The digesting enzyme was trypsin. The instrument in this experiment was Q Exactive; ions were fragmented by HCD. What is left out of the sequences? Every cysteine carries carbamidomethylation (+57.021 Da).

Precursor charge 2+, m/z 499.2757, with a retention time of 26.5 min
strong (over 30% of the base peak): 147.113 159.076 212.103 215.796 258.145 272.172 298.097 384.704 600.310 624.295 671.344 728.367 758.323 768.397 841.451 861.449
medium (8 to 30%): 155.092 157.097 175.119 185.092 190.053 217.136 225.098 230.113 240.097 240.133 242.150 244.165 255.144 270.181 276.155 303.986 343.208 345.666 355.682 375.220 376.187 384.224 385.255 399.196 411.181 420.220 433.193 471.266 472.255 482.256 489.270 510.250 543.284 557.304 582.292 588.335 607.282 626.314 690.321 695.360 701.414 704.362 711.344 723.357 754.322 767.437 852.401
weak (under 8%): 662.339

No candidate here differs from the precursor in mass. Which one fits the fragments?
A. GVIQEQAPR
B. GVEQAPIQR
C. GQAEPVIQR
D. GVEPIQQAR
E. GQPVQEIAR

A: GVIQEQAPR.

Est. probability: 99%
Ion assignments:
mz,ion
157.097,b2
175.119,y1
255.144,y2-NH3
270.181,b3
272.172,y2
343.208,y3
355.682,y6-H2O++
471.266,y4
510.250,b5-NH3
600.310,y5
711.344,y6-NH3
728.367,y6
841.451,y7
Further peaks fit a co-eluting peptide: HCLVNVEK, 2+, precursor 499.76. Ions: y1 147.113, y2 276.155, b2 298.097, y3 375.220, b3 411.181, y4 489.270, y5 588.335, b5 624.295, y6 701.414, b6 723.357, b7 852.401, y7 861.449